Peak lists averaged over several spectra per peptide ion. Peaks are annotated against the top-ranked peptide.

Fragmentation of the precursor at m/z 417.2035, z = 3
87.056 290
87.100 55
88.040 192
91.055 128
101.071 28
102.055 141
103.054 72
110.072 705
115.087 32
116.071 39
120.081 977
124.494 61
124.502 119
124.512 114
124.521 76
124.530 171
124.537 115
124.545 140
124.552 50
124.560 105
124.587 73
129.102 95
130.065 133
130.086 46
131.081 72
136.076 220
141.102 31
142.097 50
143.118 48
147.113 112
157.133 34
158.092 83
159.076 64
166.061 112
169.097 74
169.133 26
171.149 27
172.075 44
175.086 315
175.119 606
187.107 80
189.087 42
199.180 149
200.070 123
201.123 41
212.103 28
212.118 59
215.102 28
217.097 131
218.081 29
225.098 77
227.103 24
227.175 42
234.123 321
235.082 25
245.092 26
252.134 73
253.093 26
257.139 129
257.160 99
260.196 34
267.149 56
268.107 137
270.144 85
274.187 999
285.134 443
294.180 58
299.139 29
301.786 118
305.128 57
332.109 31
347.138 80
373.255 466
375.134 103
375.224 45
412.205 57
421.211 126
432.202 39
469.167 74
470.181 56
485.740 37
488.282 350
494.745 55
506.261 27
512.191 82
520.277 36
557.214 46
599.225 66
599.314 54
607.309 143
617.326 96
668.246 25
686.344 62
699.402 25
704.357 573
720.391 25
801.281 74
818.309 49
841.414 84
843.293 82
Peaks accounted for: a1 (87.06), Imm-D (88.04), Imm-E (102.06), Imm-H (110.07), Imm-F (120.08), y1-NH3 (158.09), y1 (175.12), DV-CO internal (187.11), DV internal (215.10), HS internal (225.10), a2 (234.12), b2-NH3 (245.09), FH-CO internal (257.14), y2-NH3 (257.16), y2 (274.19), FH internal (285.13), SED internal (332.11), y3 (373.26), y7-H2O 2+ (412.21), y7 2+ (421.21), FFH internal (432.20), HSED internal (469.17), y8-H2O 2+ (485.74), y4 (488.28), y8 2+ (494.75), y5-H2O (599.31), y5 (617.33), y6-H2O (686.34), y6 (704.36), y7 (841.41)
Matches: {"NFFHSEDVVR": "high, 99%"}
PTMs: none | Chemical formula: C56H80N16O17 | Matched intensity: 58% | Bonds covered: 8 of 9

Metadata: The sample originates from Escherichia coli. These are HCD spectra.